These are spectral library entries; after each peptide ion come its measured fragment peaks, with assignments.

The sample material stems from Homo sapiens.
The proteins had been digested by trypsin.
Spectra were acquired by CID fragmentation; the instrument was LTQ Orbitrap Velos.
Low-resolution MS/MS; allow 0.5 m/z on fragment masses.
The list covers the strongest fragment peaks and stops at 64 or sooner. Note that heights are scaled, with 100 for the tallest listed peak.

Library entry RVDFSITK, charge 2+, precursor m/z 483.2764
  147.07:11
  230.13:27
  248.34:34 y2
  351.19:7
  369.47:28
  371.38:64 b3
  372.37:13 b3 isotope
  373.46:7
  410.49:23
  424.91:20
  425.87:13
  448.72:10
  454.13:11
  455.30:8
  456.43:18
  457.38:6
  507.55:9
  512.26:13
  513.56:10
  515.08:12
  517.25:8
  532.97:17
  541.17:7
  544.10:12
  553.15:10
  561.25:10
  564.47:17
  570.30:8
  577.47:7
  580.09:12
  586.44:10
  587.43:13 b5-H2O
  588.54:26
  589.43:9
  595.47:49 y5
  596.45:11 y5 isotope
  597.65:20
  600.66:20
  601.69:13
  605.38:48 b5
  606.24:21 b5 isotope
  611.61:21
  622.51:15
  624.10:11
  637.96:83
  638.89:11
  667.60:7
  672.79:8
  690.48:33
  691.55:17
  693.81:7
  700.51:12 b6-H2O
  701.45:14 b6-NH3
  710.60:6 y6
  718.52:100 b6
  719.56:34 b6 isotope
  720.47:11
  775.66:19
  801.53:20 b7-H2O
  802.52:13
  819.60:43 b7
  820.59:21 b7 isotope
  836.62:6
  837.59:12
Match confidence: confident, 99%